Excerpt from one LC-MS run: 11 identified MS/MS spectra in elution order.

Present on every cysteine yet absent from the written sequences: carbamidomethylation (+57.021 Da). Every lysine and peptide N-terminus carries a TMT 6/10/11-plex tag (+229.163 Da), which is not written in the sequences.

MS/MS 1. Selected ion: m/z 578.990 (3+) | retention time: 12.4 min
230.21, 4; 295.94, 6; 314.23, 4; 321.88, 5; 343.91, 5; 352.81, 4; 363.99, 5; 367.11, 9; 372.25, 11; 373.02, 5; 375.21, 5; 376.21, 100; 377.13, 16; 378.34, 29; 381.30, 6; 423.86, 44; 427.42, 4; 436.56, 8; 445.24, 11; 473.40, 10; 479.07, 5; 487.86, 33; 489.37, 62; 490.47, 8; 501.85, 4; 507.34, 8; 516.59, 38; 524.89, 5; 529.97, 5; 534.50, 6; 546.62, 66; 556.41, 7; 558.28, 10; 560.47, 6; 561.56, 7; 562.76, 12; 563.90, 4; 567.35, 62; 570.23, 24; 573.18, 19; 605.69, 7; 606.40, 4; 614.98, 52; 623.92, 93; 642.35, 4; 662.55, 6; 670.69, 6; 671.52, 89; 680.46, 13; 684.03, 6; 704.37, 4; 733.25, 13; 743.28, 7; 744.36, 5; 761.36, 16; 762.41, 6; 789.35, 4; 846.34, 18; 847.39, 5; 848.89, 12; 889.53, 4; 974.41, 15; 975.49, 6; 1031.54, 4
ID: TNQCLQGQSLK, very high
Calculated monoisotopic mass: 1733.9500 Da; Share of listed intensity explained: 64%; From protein: Ubiquitin carboxyl-terminal hydrolase 54 (USP54, Q70EL1); Residues whose order the peaks leave open: T1-C4, Q8-S9
Ion assignments: 376.21 -> y(1) +K, 489.37 -> y(2) +L, 704.37 -> y(4) +QS, 761.36 -> y(5) +G, 381.30 -> y(5)^2, 889.53 -> y(6) +Q, 501.85 -> y(7)^2 +L, 733.25 -> b(4), 367.11 -> b(4)^2, 846.34 -> b(5) +L, 423.86 -> b(5)^2, 974.41 -> b(6) +Q, 487.86 -> b(6)^2, 1031.54 -> b(7) +G, 516.59 -> b(7)^2, 623.92 -> b(9)^2 +QS, 680.46 -> b(10)^2 +L, 558.28 -> y(3)-18, 372.25 -> y(5)-18^2, 507.34 -> b(7)-18^2, 614.98 -> b(9)-18^2, 671.52 -> b(10)-18^2, 445.24 -> b(2) or y(6)^2, 377.13 -> y(1) 13C, 490.47 -> y(2) 13C, 762.41 -> y(5) 13C, 847.39 -> b(5) 13C, 975.49 -> b(6) 13C

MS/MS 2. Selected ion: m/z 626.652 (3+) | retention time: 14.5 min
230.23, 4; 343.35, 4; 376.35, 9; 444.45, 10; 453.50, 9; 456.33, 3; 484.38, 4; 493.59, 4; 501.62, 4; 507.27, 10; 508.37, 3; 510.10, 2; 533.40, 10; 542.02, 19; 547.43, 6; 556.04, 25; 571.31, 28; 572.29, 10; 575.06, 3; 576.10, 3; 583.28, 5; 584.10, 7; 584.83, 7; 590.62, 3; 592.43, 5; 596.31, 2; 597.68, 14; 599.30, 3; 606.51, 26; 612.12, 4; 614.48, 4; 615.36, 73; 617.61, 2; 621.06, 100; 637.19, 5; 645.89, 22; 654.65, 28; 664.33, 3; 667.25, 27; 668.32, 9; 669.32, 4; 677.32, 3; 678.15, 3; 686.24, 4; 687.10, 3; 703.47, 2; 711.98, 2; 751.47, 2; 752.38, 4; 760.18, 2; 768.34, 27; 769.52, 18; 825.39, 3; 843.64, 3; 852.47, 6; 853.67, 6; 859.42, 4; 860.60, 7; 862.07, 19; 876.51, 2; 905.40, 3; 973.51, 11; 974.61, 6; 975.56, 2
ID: ILDCQNHTCMK, very high
Calculated monoisotopic mass: 1876.9363 Da; Share of listed intensity explained: 37%; From protein: NF-X1-type zinc finger protein NFXL1 (NFXL1, Q6ZNB6); Residues whose order the peaks leave open: C4-Q5
Ion assignments: 376.35 -> y(1) +K, 507.27 -> y(2) +M, 667.25 -> y(3) +C, 768.34 -> y(4) +T, 905.40 -> y(5) +H, 453.50 -> y(5)^2, 654.65 -> y(8)^2 +CQN, 343.35 -> b(1) +I, 456.33 -> b(2) +L, 571.31 -> b(3) +D, 859.42 -> b(5) +CQ, 973.51 -> b(6) +N, 556.04 -> b(7)^2 +H, 606.51 -> b(8)^2 +T, 686.24 -> b(9)^2 +C, 508.37 -> y(2) 13C, 572.29 -> b(3) 13C, 668.32 -> y(3) 13C, 974.61 -> b(6) 13C

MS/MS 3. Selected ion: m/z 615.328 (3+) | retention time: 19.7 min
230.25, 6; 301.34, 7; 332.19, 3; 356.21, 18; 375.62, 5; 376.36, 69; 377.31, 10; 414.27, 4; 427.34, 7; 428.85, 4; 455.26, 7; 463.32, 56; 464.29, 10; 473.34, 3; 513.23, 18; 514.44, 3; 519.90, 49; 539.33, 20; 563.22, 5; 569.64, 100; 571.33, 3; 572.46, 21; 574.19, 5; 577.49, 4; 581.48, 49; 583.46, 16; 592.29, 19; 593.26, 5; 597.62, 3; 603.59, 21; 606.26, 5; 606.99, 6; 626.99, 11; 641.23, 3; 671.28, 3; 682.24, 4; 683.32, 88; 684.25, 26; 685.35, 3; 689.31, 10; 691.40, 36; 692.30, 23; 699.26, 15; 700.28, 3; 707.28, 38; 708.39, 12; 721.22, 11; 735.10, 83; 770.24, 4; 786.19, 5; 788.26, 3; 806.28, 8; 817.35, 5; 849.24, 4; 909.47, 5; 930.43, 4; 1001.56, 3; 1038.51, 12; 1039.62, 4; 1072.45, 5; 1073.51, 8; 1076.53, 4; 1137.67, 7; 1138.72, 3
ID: APDVAPEEVDESK, very high
Calculated monoisotopic mass: 1842.9617 Da; Share of listed intensity explained: 74%; From protein: Neurabin-2 (PPP1R9B, Q96SB3); Residues whose order the peaks leave open: A1-D3, V4-A5, P6-E7
Ion assignments: 376.36 -> y(1) +K, 463.32 -> y(2) +S, 592.29 -> y(3) +E, 707.28 -> y(4) +D, 581.48 -> y(8)^2, 513.23 -> b(3) +APD, 683.32 -> b(5) +VA, 909.47 -> b(7) +PE, 455.26 -> b(7)^2, 1038.51 -> b(8) +E, 519.90 -> b(8)^2, 1137.67 -> b(9) +V, 569.64 -> b(9)^2, 626.99 -> b(10)^2 +D, 691.40 -> b(11)^2 +E, 735.10 -> b(12)^2 +S, 689.31 -> y(4)-18, 572.46 -> y(8)-18^2, 682.24 -> b(11)-18^2, 377.31 -> y(1) 13C, 464.29 -> y(2) 13C, 593.26 -> y(3) 13C, 684.25 -> b(5) 13C, 708.39 -> y(4) 13C, 1039.62 -> b(8) 13C, 1138.72 -> b(9) 13C

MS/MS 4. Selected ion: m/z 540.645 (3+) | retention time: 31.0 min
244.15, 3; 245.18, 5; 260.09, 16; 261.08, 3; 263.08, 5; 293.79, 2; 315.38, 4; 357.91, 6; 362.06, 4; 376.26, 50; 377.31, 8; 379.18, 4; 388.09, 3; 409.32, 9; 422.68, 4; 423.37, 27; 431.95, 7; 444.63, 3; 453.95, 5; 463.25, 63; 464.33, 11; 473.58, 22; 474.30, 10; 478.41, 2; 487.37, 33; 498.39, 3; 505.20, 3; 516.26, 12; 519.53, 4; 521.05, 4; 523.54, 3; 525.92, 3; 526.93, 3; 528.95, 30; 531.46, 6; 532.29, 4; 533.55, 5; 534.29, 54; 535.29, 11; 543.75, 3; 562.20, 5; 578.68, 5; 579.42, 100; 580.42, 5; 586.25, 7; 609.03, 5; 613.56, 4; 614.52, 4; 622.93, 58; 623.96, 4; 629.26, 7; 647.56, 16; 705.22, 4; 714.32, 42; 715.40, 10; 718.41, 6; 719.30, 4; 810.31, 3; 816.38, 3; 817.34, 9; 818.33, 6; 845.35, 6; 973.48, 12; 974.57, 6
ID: NELQMQLASK, very high
Calculated monoisotopic mass: 1618.9118 Da; Share of listed intensity explained: 67%; From protein: Rho-associated protein kinase 1 (ROCK1, Q13464); Residues whose order the peaks leave open: N1-L3
Ion assignments: 376.26 -> y(1) +K, 463.25 -> y(2) +S, 534.29 -> y(3) +A, 647.56 -> y(4) +L, 586.25 -> b(3) +NEL, 714.32 -> b(4) +Q, 845.35 -> b(5) +M, 423.37 -> b(5)^2, 973.48 -> b(6) +Q, 487.37 -> b(6)^2, 543.75 -> b(7)^2 +L, 579.42 -> b(8)^2 +A, 622.93 -> b(9)^2 +S, 516.26 -> y(3)-18, 377.31 -> y(1) 13C, 464.33 -> y(2) 13C, 535.29 -> y(3) 13C, 715.40 -> b(4) 13C, 974.57 -> b(6) 13C

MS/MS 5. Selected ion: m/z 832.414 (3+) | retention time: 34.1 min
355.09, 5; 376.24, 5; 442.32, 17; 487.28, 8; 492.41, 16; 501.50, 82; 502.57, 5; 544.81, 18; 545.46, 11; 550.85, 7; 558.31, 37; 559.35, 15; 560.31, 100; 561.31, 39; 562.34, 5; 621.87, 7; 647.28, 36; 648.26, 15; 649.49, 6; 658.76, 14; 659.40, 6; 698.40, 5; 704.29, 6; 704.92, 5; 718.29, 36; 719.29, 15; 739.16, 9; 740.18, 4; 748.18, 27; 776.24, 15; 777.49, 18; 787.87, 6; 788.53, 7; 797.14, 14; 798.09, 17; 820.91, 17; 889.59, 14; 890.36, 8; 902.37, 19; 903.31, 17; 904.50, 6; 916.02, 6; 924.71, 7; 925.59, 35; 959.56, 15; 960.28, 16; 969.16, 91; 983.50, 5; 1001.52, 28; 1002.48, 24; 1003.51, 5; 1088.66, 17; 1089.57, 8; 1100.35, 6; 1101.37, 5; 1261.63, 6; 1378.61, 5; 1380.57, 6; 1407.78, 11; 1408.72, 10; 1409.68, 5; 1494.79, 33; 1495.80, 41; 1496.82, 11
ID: GSLACPSPTCFSPQESPSK, very high
Calculated monoisotopic mass: 2494.2238 Da; Share of listed intensity explained: 62%; From protein: G protein-regulated inducer of neurite outgrowth 1 (GPRIN1, Q7Z2K8); Residues whose order the peaks leave open: G1-L3, P6-S7, P8-T9, C10-F11, P13-Q14, P17-S18
Ion assignments: 376.24 -> y(1) +K, 560.31 -> y(3) +PS, 647.28 -> y(4) +S, 776.24 -> y(5) +E, 1001.52 -> y(7) +PQ, 501.50 -> y(7)^2, 1088.66 -> y(8) +S, 544.81 -> y(8)^2, 698.40 -> y(10)^2 +CF, 889.59 -> y(14)^2, 969.16 -> y(15)^2 +C, 487.28 -> b(3) +GSL, 558.31 -> b(4) +A, 718.29 -> b(5) +C, 902.37 -> b(7) +PS, 550.85 -> b(9)^2 +PT, 704.29 -> b(11)^2 +CF, 1494.79 -> b(12) +S, 983.50 -> y(7)-18, 1378.61 -> y(10)-17, 788.53 -> y(12)-18^2, 621.87 -> b(10)-18^2, 916.02 -> b(15)-18^2, 959.56 -> b(16)-18^2, 559.35 -> b(4) 13C, 561.31 -> y(3) 13C, 648.26 -> y(4) 13C, 719.29 -> b(5) 13C, 1089.57 -> y(8) 13C

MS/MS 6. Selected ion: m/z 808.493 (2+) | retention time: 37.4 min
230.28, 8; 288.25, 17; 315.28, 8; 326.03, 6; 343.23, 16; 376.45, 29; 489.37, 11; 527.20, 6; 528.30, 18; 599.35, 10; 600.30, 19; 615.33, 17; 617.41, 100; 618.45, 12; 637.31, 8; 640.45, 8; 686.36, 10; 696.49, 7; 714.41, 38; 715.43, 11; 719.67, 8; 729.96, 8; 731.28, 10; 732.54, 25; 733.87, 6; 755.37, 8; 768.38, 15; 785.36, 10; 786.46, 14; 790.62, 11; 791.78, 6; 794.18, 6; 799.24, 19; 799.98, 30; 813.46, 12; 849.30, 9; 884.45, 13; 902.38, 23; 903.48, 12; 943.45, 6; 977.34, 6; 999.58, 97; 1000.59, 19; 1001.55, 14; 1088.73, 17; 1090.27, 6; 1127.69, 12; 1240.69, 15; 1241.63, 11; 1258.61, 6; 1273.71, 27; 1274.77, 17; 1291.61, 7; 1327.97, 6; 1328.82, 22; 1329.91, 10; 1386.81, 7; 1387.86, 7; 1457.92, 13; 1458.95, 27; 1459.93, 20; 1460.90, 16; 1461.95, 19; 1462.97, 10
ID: LGQSVVADQLK, very high
Calculated monoisotopic mass: 1614.9711 Da; Share of listed intensity explained: 51%; From protein: Adenylate cyclase type 9 (ADCY9, O60503); Residues whose order the peaks leave open: G2-Q3
Ion assignments: 489.37 -> y(2) +LK, 617.41 -> y(3) +Q, 732.54 -> y(4) +D, 1088.73 -> y(8), 1273.71 -> y(10) +GQ, 637.31 -> y(10)^2, 343.23 -> b(1) +L, 528.30 -> b(3) +GQ, 615.33 -> b(4) +S, 714.41 -> b(5) +V, 813.46 -> b(6) +V, 884.45 -> b(7) +A, 999.58 -> b(8) +D, 1127.69 -> b(9) +Q, 1240.69 -> b(10) +L, 599.35 -> y(3)-18, 786.46 -> y(5)-17, 696.49 -> b(5)-18, 315.28 -> a(1), 618.45 -> y(3) 13C, 1000.59 -> b(8) 13C, 1241.63 -> b(10) 13C, 1274.77 -> y(10) 13C

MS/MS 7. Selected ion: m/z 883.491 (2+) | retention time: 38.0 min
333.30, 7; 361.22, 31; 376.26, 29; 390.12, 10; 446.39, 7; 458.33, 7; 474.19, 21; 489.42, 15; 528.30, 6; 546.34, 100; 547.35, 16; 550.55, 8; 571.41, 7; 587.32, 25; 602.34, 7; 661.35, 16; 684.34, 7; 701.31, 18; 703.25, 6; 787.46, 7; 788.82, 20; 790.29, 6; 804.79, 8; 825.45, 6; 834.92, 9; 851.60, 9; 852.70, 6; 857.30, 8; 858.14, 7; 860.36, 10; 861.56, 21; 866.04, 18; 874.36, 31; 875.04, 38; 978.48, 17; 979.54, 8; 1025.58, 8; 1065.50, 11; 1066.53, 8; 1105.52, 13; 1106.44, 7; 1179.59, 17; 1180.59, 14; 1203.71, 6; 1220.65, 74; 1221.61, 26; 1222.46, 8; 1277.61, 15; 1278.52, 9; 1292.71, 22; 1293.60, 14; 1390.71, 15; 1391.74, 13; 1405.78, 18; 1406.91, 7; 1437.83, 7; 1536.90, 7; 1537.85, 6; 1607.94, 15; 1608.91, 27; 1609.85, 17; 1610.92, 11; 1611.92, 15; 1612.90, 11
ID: MILNSSTEDGIK, very high
Calculated monoisotopic mass: 1764.9697 Da; Share of listed intensity explained: 65%; From protein: Type-1 angiotensin II receptor (AGTR1, P30556); Residues whose order the peaks leave open: S6-T7
Ion assignments: 376.26 -> y(1) +K, 489.42 -> y(2) +I, 546.34 -> y(3) +G, 661.35 -> y(4) +D, 790.29 -> y(5) +E, 978.48 -> y(7) +ST, 1065.50 -> y(8) +S, 1179.59 -> y(9) +N, 1292.71 -> y(10) +L, 1405.78 -> y(11) +I, 703.25 -> y(11)^2, 361.22 -> b(1) +M, 474.19 -> b(2) +I, 587.32 -> b(3) +L, 701.31 -> b(4) +N, 1105.52 -> b(8), 1220.65 -> b(9) +D, 1277.61 -> b(10) +G, 1390.71 -> b(11) +I, 528.30 -> y(3)-18, 684.34 -> b(4)-17, 1203.71 -> b(9)-17, 333.30 -> a(1), 874.36 -> prec-18^2, 547.35 -> y(3) 13C, 979.54 -> y(7) 13C, 1066.53 -> y(8) 13C, 1106.44 -> b(8) 13C, 1180.59 -> y(9) 13C, 1221.61 -> b(9) 13C, 1278.52 -> b(10) 13C, 1293.60 -> y(10) 13C, 1391.74 -> b(11) 13C, 1406.91 -> y(11) 13C

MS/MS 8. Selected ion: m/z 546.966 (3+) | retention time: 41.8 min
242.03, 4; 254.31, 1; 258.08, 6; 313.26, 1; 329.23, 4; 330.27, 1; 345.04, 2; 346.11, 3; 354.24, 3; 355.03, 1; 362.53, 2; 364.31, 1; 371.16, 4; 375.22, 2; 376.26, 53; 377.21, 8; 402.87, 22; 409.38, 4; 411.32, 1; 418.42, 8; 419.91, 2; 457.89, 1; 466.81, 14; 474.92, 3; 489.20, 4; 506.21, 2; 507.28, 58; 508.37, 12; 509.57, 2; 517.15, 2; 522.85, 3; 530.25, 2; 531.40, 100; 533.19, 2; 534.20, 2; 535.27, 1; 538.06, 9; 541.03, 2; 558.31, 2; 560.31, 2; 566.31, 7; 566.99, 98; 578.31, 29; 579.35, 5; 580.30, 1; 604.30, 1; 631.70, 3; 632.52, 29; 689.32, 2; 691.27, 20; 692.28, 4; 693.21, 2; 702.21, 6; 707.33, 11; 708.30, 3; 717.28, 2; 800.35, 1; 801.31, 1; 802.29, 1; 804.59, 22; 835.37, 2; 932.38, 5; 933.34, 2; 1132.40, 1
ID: CGMILQEAMK, very high
Calculated monoisotopic mass: 1637.8709 Da; Share of listed intensity explained: 85%; From protein: Phosphatidylinositol 4-kinase alpha (PI4KA, P42356); Residues whose order the peaks leave open: C1-I4
Ion assignments: 376.26 -> y(1) +K, 507.28 -> y(2) +M, 578.31 -> y(3) +A, 707.33 -> y(4) +E, 354.24 -> y(4)^2, 835.37 -> y(5) +Q, 418.42 -> y(5)^2, 474.92 -> y(6)^2 +L, 691.27 -> b(4), 804.59 -> b(5) +L, 402.87 -> b(5)^2, 932.38 -> b(6) +Q, 466.81 -> b(6)^2, 566.99 -> b(8)^2 +EA, 632.52 -> b(9)^2 +M, 489.20 -> y(2)-18, 409.38 -> y(5)-18^2, 531.40 -> y(7)^2 or b(7)^2, 541.03 -> prec-18^3, 377.21 -> y(1) 13C, 508.37 -> y(2) 13C, 579.35 -> y(3) 13C, 692.28 -> b(4) 13C, 708.30 -> y(4) 13C, 933.34 -> b(6) 13C

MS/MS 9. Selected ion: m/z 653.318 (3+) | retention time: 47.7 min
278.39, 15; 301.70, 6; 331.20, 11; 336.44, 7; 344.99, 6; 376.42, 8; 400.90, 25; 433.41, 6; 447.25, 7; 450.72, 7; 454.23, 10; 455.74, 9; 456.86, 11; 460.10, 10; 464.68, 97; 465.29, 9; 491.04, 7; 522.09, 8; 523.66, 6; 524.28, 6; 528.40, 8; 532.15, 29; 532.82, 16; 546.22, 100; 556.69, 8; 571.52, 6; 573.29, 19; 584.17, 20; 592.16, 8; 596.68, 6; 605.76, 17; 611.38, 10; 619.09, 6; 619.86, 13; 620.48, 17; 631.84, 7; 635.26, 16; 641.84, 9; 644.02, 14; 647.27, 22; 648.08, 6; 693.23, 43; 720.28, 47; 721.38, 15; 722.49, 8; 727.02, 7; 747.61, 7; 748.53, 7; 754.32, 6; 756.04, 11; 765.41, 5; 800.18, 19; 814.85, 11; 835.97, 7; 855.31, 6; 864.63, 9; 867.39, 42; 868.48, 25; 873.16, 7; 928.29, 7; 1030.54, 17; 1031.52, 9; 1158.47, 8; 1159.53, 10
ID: CGHSEQYFFLEVGR, very high
Calculated monoisotopic mass: 1956.9355 Da; Share of listed intensity explained: 61%; From protein: Insulin receptor substrate 4 (IRS4, O14654); Residues whose order the peaks leave open: C1-G2, S4-E5, V12-R14
Ion assignments: 331.20 -> y(3) +VGR, 460.10 -> y(4) +E, 573.29 -> y(5) +L, 720.28 -> y(6) +F, 867.39 -> y(7) +F, 1030.54 -> y(8) +Y, 1158.47 -> y(9) +Q, 447.25 -> b(2) +CG, 584.17 -> b(3) +H, 800.18 -> b(5) +SE, 400.90 -> b(5)^2, 928.29 -> b(6) +Q, 464.68 -> b(6)^2, 546.22 -> b(7)^2 +Y, 619.86 -> b(8)^2 +F, 693.23 -> b(9)^2 +F, 814.85 -> b(11)^2 +LE, 635.26 -> y(10)-18^2, 647.27 -> prec-18^3, 721.38 -> y(6) 13C, 868.48 -> y(7) 13C, 1031.52 -> y(8) 13C

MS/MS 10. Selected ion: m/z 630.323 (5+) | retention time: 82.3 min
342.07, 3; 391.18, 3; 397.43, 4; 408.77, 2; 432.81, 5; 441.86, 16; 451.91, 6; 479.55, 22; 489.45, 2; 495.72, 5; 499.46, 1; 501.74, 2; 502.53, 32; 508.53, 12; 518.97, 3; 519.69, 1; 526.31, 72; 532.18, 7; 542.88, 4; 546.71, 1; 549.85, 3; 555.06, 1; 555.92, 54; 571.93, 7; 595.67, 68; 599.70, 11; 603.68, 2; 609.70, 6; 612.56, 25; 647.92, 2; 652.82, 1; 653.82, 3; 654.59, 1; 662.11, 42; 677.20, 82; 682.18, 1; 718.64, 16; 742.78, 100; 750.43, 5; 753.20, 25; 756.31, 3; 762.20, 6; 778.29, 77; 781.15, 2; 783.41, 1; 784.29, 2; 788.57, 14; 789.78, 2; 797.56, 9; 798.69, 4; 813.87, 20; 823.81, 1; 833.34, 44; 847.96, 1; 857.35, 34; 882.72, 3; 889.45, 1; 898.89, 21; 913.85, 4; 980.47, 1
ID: HGEEVTPEDVLSAAMYPDVFAHFK, very high
Calculated monoisotopic mass: 3146.5789 Da; Share of listed intensity explained: 43%; From protein: Pyruvate carboxylase, mitochondrial (PC, P11498); Residues whose order the peaks leave open: H1-V5, P7-D9, P17-D18, V19-K24
Ion assignments: 489.45 -> y(6)^2, 595.67 -> y(8)^2 +PD, 677.20 -> y(9)^2 +Y, 813.87 -> y(12)^2 +AAM, 857.35 -> y(13)^2 +S, 391.18 -> b(5)^2, 441.86 -> b(6)^2 +T, 612.56 -> b(9)^2 +PED, 662.11 -> b(10)^2 +V, 718.64 -> b(11)^2 +L, 797.56 -> b(13)^2 +SA, 833.34 -> b(14)^2 +A, 898.89 -> b(15)^2 +M, 788.57 -> b(13)-18^2

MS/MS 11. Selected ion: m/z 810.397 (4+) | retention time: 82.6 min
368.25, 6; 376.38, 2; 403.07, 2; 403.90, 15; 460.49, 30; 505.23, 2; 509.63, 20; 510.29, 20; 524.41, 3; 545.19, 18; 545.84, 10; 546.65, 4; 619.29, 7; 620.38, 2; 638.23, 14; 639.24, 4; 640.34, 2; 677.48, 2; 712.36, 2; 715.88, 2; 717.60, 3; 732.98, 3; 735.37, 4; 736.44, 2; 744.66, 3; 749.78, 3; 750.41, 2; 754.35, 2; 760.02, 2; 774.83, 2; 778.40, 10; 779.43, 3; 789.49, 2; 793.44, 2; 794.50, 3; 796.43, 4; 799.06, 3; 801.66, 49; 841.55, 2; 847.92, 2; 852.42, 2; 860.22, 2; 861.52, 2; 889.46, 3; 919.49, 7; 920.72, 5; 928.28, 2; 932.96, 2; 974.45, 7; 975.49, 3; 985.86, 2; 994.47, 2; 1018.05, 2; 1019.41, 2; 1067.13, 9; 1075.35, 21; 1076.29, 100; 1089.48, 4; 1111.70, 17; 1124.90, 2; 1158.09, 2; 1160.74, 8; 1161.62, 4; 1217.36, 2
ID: YMNPAIVAPDGFDIIDMTAGGQINSDQR, high
Calculated monoisotopic mass: 3237.5637 Da; Share of listed intensity explained: 28%; From protein: Ras GTPase-activating-like protein IQGAP2 (IQGAP2, Q13576); Residues whose order the peaks leave open: Y1-M2, V7-A8, P9-A19, G20-I23, N24-R28
Ion assignments: 619.29 -> y(5), 974.45 -> y(9), 1075.35 -> y(20)^2, 1160.74 -> y(22)^2 +VA, 524.41 -> b(2) +YM, 638.23 -> b(3) +N, 735.37 -> b(4) +P, 403.90 -> b(5)^2 +A, 919.49 -> b(6) +I, 460.49 -> b(6)^2, 778.40 -> a(5), 639.24 -> b(3) 13C, 736.44 -> b(4) 13C, 975.49 -> y(9) 13C

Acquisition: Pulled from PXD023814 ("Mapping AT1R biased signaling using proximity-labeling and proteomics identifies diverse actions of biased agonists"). Sample from Homo sapiens. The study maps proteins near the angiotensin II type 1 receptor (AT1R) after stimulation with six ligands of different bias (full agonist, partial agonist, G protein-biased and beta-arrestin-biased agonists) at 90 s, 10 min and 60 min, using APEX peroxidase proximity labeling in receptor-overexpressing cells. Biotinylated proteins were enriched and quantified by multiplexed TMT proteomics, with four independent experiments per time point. Sample conditions: material: cells (streptavidin-enriched proximity-labeled proteins); genotype: doxycycline-inducible AT1R-APEX overexpression; extract: biotin-streptavidin enrichment; method: TMT multiplexed labeling, Orbitrap. Proteolytic enzyme: trypsin. Peptide fragmentation: CID. Fragment tolerance: 0.5 m/z.